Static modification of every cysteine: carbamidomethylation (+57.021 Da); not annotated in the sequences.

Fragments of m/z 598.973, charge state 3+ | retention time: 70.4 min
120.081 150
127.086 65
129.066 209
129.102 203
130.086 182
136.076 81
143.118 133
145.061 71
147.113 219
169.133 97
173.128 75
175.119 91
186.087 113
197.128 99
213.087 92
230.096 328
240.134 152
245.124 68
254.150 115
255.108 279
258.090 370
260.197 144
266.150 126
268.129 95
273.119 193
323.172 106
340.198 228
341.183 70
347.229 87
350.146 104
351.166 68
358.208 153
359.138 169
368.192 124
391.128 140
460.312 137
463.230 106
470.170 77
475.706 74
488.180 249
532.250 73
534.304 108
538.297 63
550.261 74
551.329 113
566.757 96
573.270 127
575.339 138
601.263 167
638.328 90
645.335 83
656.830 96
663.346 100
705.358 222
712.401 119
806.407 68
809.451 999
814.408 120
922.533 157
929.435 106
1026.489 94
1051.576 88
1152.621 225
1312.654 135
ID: GAGSLPCTELPHDLSLK, very strong, 99%
PTMs: only the fixed ones; Theoretical neutral mass: 1793.8982 Da; Backbone bonds with an ion: 15 of 16; Measured neutral mass: 1793.897 Da
Annotated peaks: 129.066 [b2] | 129.102 [y1-H2O] | 130.086 [y1-NH3] | 145.061 [internal GS] | 147.113 [y1] | 186.087 [b3] | 230.096 [internal PC-CO] | 245.124 [a4] | 255.108 [b4-H2O] | 258.090 [internal PC] | 260.197 [y2] | 273.119 [b4] | 347.229 [y3] | 350.146 [internal PHD] | 359.138 [internal PCT] | 368.192 [b5-H2O] | 391.128 [internal CTE] | 460.312 [y4] | 463.230 [internal LPHD] | 488.180 [internal PCTE] | 550.261 [internal PHDLS] | 575.339 [y5] | 601.263 [internal PCTEL] | 656.830 [y11(2+)] | 663.346 [internal PHDLSL] | 705.358 [y12(2+)] | 712.401 [y6] | 809.451 [y7] | 922.533 [y8] | 1051.576 [y9] | 1152.621 [y10] | 1312.654 [y11]

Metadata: Organism of origin: Homo sapiens. Sample conditions: clinical group: histologically normal; time: fetal; material: brain; extract: basic reversed-phase peptide fractionation; method: basic reversed-phase fractionation, LTQ Orbitrap Elite; fraction: 05. Frag. method: HCD.